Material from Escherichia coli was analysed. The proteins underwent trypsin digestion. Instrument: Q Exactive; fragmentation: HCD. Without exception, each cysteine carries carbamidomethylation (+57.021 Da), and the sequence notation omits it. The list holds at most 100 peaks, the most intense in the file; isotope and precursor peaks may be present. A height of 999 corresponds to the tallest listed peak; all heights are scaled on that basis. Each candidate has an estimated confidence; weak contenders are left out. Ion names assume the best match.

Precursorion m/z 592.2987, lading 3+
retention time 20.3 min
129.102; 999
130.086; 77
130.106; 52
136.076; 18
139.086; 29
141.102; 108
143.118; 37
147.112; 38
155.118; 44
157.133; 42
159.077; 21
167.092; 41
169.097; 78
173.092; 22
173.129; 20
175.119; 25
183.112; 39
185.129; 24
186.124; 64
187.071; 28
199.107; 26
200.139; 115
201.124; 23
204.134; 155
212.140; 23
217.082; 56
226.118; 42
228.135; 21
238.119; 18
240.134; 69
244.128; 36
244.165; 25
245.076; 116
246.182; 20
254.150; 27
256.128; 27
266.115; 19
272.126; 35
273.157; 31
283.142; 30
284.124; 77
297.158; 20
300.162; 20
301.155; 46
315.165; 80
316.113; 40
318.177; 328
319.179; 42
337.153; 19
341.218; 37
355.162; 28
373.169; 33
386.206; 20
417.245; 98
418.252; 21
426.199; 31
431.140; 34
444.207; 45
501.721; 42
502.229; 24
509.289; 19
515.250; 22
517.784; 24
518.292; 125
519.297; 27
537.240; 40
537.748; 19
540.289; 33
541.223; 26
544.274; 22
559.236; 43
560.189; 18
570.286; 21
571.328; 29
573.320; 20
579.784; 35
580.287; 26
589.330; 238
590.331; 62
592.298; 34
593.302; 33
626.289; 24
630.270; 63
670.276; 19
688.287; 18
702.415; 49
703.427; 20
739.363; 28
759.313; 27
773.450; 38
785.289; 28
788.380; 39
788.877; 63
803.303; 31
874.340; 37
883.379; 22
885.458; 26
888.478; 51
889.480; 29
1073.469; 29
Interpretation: no confident match
Measured neutral mass: 1773.874 Da